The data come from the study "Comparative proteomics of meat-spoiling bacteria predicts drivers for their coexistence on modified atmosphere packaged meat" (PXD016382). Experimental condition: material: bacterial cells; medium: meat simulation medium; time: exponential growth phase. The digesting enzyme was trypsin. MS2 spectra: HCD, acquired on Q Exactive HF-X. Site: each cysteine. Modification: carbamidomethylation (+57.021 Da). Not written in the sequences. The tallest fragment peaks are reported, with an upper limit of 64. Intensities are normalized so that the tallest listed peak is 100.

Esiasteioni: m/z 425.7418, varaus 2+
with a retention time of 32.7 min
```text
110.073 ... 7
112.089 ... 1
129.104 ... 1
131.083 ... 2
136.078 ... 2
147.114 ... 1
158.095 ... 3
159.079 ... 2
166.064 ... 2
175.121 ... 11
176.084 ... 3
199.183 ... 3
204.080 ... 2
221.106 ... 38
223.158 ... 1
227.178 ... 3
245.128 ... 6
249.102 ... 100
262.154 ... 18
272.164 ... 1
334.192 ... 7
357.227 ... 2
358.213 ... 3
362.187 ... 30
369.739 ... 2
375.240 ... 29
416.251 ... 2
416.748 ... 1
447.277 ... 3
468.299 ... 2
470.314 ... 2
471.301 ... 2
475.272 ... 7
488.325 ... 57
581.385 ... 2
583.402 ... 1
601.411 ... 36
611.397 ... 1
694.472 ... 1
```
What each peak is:
147.114 → y1 +K
136.078 → immonium Y
ID: VQYALEK
Probability correct: 0.60
Neutral mass: 849.469 Da